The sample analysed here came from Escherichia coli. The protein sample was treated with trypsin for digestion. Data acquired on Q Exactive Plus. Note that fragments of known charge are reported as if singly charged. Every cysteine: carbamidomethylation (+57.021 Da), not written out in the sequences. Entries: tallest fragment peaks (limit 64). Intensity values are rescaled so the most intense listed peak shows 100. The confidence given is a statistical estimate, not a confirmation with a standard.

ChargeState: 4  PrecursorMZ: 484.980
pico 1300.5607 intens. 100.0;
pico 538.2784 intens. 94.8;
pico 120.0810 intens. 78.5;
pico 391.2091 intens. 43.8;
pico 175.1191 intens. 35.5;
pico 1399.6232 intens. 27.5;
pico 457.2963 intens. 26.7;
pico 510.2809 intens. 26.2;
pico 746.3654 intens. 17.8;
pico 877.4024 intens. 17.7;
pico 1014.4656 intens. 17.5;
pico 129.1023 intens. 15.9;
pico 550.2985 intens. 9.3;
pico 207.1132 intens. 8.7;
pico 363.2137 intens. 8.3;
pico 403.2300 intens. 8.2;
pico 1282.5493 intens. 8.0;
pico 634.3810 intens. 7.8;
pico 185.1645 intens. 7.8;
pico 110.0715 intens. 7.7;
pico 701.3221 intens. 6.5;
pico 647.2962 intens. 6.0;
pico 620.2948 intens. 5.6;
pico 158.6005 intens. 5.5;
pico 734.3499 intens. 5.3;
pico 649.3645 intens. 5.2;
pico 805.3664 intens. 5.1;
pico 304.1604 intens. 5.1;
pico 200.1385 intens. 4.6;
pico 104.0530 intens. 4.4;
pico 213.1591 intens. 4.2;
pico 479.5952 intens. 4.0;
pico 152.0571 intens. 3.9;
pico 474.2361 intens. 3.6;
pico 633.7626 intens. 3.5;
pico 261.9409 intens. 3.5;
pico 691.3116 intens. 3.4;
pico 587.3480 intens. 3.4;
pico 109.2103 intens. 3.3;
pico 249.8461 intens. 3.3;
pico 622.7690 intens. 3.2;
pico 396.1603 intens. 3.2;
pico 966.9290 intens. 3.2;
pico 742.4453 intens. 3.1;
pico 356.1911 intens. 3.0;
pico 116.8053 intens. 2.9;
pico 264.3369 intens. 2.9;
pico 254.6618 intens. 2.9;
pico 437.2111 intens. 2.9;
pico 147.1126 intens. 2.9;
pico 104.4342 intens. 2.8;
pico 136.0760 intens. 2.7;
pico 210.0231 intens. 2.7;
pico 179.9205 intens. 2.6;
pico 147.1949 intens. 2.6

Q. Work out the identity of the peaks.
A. y1 175.1191; y2 304.1604; y3 403.2300; y5 647.2962; y6 746.3654; y7 877.4024; y8 1014.4656; y11 1300.5607; y12 1399.6232; b3 391.2091; b4 538.2784; y11-H2O 1282.5493; y12-H2O++ 691.3116; b12-H2O++ 701.3221; a3 363.2137; a4 510.2809; Imm-M 104.0530; Imm-H 110.0715; Imm-F 120.0810

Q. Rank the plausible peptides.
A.
#1 RSFFVGNDHMVEDVER 99%

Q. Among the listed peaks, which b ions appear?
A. b3 and b4.

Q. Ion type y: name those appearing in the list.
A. y1, y2, y3, y5, y6, y7, y8, y11 and y12.

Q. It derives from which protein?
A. Fructose-1,6-bisphosphatase class 1 (fbp, Q8XCF0), residues 309 to 324.